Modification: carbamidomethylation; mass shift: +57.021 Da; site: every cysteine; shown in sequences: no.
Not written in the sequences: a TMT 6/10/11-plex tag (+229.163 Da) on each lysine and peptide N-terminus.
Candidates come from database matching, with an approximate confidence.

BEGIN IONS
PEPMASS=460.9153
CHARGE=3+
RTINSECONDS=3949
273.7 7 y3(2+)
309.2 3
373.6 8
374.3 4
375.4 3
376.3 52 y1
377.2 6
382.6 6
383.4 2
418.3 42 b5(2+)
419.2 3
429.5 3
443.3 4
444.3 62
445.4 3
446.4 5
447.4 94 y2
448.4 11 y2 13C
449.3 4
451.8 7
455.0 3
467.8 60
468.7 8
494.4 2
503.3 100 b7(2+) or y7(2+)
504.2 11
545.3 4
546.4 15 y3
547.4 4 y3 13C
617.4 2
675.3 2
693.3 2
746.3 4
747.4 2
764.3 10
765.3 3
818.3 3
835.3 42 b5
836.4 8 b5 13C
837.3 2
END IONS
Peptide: M(+15.99)AEEEVAK
P(correct): 0.75
Competing matches: SDGGSDSGIK (confidence 0.15)

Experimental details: This one is from Homo sapiens. The protease here was trypsin. The fragmentation method was CID, and the measurements were made on Orbitrap Fusion. Fragment tolerance: 0.5 m/z.